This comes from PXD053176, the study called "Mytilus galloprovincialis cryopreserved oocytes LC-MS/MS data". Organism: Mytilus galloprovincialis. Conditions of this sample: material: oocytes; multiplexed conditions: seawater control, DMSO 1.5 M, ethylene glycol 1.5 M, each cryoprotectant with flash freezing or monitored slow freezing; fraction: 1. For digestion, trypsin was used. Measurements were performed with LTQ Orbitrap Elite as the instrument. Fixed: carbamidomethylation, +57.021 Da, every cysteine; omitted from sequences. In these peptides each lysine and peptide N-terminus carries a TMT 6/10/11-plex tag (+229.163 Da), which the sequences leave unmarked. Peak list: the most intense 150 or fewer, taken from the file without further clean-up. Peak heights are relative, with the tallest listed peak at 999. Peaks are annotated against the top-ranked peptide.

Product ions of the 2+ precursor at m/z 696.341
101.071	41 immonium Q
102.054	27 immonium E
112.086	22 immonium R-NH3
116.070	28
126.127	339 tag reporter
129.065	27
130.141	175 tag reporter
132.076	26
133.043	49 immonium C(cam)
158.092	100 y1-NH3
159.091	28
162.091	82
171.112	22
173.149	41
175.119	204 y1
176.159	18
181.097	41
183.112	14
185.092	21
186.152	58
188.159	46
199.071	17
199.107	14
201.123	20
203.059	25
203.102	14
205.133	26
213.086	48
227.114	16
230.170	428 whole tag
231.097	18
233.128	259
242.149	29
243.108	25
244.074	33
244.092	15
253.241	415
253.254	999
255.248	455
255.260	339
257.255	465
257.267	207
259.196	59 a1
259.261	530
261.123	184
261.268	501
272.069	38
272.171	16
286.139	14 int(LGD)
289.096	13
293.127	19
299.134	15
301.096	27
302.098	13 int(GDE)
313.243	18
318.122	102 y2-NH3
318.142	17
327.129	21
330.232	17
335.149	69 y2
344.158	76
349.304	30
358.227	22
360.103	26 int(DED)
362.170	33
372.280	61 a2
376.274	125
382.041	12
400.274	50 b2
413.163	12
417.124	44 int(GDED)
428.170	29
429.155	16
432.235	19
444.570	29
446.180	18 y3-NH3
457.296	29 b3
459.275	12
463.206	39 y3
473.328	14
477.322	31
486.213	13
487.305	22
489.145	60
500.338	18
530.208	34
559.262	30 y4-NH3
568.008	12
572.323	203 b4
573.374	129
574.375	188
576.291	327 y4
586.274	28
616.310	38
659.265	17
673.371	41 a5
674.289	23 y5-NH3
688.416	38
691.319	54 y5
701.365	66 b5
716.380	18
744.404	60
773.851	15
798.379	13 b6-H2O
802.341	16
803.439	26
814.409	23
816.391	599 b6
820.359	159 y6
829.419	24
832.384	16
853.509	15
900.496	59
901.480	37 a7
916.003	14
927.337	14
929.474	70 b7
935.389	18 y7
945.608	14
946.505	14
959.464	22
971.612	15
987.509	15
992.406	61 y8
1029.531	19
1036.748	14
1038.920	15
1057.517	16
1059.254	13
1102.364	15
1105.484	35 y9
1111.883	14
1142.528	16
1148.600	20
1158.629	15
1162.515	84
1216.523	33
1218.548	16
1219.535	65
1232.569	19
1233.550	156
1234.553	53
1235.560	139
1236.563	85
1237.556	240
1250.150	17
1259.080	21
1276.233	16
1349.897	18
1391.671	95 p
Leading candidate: GLGDEDLQCR
How sure: confident, 99%
Alternatives: none
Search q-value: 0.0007
Precursor neutral mass: 1390.667 Da